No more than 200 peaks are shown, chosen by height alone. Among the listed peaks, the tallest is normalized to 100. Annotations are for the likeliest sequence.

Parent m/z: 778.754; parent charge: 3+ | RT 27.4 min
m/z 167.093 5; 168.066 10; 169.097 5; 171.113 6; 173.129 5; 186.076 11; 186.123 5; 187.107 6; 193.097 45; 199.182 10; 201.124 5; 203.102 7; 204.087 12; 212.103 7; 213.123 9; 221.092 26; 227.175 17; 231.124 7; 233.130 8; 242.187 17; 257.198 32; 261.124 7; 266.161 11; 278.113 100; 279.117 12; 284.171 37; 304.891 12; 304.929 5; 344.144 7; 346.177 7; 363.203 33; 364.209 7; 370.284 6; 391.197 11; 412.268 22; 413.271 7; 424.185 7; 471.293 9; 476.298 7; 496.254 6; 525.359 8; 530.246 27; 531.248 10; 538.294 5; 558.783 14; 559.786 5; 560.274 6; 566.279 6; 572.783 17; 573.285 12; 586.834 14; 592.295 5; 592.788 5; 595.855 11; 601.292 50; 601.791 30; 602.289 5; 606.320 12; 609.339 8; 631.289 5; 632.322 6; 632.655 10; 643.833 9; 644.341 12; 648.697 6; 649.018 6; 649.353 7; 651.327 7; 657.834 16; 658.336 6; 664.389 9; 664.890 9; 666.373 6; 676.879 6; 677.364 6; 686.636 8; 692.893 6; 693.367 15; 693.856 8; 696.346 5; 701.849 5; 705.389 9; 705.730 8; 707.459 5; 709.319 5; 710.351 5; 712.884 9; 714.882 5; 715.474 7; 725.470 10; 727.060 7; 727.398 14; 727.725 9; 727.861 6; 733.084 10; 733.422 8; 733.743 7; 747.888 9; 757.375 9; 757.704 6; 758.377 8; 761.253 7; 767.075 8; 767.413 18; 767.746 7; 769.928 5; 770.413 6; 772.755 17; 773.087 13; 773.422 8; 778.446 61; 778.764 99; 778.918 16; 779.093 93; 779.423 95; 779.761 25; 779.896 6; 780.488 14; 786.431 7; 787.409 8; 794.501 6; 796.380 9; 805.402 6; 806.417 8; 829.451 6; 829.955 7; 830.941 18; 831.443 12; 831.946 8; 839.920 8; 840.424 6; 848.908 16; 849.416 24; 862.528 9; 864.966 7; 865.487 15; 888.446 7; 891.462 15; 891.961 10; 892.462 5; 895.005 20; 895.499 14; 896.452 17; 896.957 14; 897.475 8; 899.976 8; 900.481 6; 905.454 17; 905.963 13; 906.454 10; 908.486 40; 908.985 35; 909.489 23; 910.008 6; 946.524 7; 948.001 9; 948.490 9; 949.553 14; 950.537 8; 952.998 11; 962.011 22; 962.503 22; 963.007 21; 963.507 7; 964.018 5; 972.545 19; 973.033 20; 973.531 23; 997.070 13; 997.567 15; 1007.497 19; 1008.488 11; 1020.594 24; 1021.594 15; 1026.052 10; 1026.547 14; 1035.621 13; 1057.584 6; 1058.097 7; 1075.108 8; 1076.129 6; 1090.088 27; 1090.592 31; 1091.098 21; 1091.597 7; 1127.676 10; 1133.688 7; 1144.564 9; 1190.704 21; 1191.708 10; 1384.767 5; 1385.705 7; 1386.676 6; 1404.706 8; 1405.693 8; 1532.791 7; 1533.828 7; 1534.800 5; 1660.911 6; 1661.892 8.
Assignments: y2 284.171; y3 412.268; y4 525.359; y6 725.470; y7 862.528; y8 949.553; y9 1020.594; y10 1133.688; y11 1190.704; y11^2 595.855; y12^2 664.389; y13 1384.767; y13^2 692.893; y15^2 829.451; y16^2 864.966; y17^2 908.486; y18^2 972.545; y20^2 1057.584; y20^3 705.389; b2 221.092; b3 278.113; b4 391.197; b6 606.320; b7 677.364; b10 1007.497; b11 1144.564; b11^2 572.783; b12^2 601.292; b13^2 657.834; b14 1385.705; b16^2 805.402; b17^2 848.908; b18^2 905.454; b19^2 962.011; b20^2 1026.052; b21^2 1090.088; y2-H2O 266.161; y6-H2O 707.459; y17-NH3^2 899.976; b12-H2O^2 592.295; b12-NH3^2 592.788; b15-H2O^2 727.861; b16-H2O^2 796.380; b17-H2O^2 839.920; b18-H2O^2 896.452; b19-H2O^2 952.998; a2 193.097; a4 363.203; prec-H2O^3 772.755; internal-GL 171.113; internal-SL-CO 173.129; internal-LI-CO 199.182; internal-SL 201.124; internal-LI 227.175; internal-LK 242.187; internal-KK 257.198; internal-IKK 370.284; b3 iso1 279.117; a4 iso1 364.209; y3 iso1 413.271; b11^2 iso1 573.285; b12^2 iso1 601.791; b12^2 iso2 602.289; b13^2 iso1 658.336; y12^2 iso1 664.890; y20^3 iso1 705.730; prec-H2O^3 iso1 773.087; prec-H2O^3 iso2 773.422; y15^2 iso1 829.955; b17-H2O^2 iso1 840.424; b17^2 iso1 849.416; b18-H2O^2 iso1 896.957; y17-NH3^2 iso1 900.481; b18^2 iso1 905.963; y17^2 iso1 908.985; y17^2 iso2 909.489; y9 iso1 1021.594; b20^2 iso1 1026.547; b21^2 iso1 1090.592; b21^2 iso2 1091.098; b21^2 iso3 1091.597; y11 iso1 1191.708
Best match: GYGLKSASWGHGIASHSLIKKH
P(correct): 0.99
Mods: none | Calculated monoisotopic mass: 2333.2393 Da | Bond coverage: 19 of 21 | Source protein: Uncharacterized protein (HERILL_LOCUS8358, A0A7R8URQ8) | Neutral mass: 2333.240 Da

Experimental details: The sample under study is from Hermetia illucens. The study looks for antimicrobial peptides that black soldier fly larvae make when challenged with the sulfate-reducing bacterium Desulfovibrio vulgaris. Fifth-instar larvae injected with D. vulgaris were compared with untreated control larvae by peptidomics, and upregulated peptides were screened as antimicrobial candidates. Conditions of this sample: material: whole larvae; time: fifth-instar larvae, 24 h after challenge; treatment: untreated control; extract: 8 M urea lysate, ultrafiltration filtrate (peptides). No enzymatic digestion preceded the measurement of these peptides. Spectra were recorded on Q Exactive HF-X using HCD fragmentation.